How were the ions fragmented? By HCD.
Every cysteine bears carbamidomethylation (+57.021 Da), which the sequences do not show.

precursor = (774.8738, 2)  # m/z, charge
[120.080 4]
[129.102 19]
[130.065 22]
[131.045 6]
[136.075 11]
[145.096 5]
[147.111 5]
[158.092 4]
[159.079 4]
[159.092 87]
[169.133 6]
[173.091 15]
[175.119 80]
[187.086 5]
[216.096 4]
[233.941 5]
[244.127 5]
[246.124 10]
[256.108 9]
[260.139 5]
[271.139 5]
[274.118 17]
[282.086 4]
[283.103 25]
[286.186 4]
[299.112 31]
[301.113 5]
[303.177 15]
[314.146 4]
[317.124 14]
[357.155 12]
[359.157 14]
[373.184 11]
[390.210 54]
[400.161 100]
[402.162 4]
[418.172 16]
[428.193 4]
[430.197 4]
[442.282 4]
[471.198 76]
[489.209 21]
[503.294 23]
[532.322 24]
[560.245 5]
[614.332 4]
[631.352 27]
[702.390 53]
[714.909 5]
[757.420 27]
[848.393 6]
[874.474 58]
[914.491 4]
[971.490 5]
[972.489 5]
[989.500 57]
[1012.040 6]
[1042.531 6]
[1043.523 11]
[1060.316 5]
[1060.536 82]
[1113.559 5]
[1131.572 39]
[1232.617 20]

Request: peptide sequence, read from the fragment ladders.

Precursor (2+) at m/z 774.8738: neutral mass 1547.733 Da.

With water plus a proton (19.018) as the starting point, the y ladder from the C-terminus reads:
y1 175.119: +156.101 = R
y2 303.177: +128.058 = Q
y3 390.210: +87.033 = S
y4 503.294: +113.084 = L/I
y5 631.352: +128.058 = Q
y6 702.390: +71.038 = A
y8 874.474: +172.084 = perhaps A + T (order unknown)
y9 989.500: +115.026 = D
y10 1060.536: +71.036 = A
y11 1131.572: +71.036 = A
y12 1232.617: +101.045 = T
From: last y ion; to: whole peptide (MH+); difference: 316.12 = perhaps C(+57.02) + R (order unknown)

Stepping through the b ions from the N-terminus, beginning from a proton (1.007):
b1 131.045: +130.038 = S with the terminal +43.01
b2 317.124: +186.079 = W
b3 418.172: +101.048 = T
b4 489.209: +71.037 = A
b5 560.245: +71.036 = A

What the steps support is [Carbamyl]-SWTAAD{172.084}AQLSQR; they leave the rest open. Read L as L or I.

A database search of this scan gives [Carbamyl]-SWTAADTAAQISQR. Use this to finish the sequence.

- TA: calculated 172.085, observed 172.084
The whole peptide comes to 1547.733 Da, against 1547.733 measured.

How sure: 99%
Peaks accounted for:
| m/z | ion |
|---|---|
| 175.119 | y1 |
| 303.177 | y2 |
| 390.210 | y3 |
| 503.294 | y4 |
| 631.352 | y5 |
| 702.390 | y6 |
| 874.474 | y8 |
| 989.500 | y9 |
| 1060.536 | y10 |
| 1131.572 | y11 |
| 1232.617 | y12 |
| 131.045 | b1 |
| 317.124 | b2 |
| 418.172 | b3 |
| 489.209 | b4 |
| 560.245 | b5 |
| 158.092 | y1-NH3 |
| 373.184 | y3-NH3 |
| 971.490 | y9-H2O |
| 1042.531 | y10-H2O |
| 1113.559 | y11-H2O |
| 299.112 | b2-H2O |
| 400.161 | b3-H2O |
| 471.198 | b4-H2O |
| 145.096 | int TA-CO |
| 173.091 | int TA |
| 216.096 | int SQ |
| 244.127 | int TAA |
| 271.139 | int AAQ |
| 359.157 | int TAAD |
| 159.092 | imm(W) |
| 972.489 | y9-H2O isotope |